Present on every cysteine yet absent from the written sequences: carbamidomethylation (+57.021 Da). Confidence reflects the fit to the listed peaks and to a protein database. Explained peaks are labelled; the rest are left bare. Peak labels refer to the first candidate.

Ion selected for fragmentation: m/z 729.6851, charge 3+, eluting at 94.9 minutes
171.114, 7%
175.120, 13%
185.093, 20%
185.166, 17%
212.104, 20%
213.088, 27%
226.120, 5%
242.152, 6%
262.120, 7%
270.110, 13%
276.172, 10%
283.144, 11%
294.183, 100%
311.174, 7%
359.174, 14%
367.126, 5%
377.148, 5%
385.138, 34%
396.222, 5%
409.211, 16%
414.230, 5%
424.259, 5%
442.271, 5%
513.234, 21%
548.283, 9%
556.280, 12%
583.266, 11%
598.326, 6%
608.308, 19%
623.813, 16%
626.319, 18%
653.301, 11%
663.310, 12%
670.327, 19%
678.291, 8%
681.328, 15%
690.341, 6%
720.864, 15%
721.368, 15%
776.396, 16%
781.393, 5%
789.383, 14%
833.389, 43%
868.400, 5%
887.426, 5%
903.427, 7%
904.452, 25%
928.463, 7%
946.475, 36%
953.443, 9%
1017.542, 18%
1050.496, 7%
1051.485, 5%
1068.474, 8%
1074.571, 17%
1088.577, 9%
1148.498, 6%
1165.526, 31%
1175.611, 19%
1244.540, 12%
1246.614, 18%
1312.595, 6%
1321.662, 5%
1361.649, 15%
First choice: no peptide assigned
Precursor neutral mass: 2186.033 Da

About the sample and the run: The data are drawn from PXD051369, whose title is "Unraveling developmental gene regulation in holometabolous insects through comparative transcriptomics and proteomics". Source species: Bombyx mori. Conditions of this sample: material: whole animal; time: egg, freshly laid (white); stage: egg. The digest was prepared with trypsin. Spectra were recorded on Orbitrap Exploris 480 using HCD fragmentation.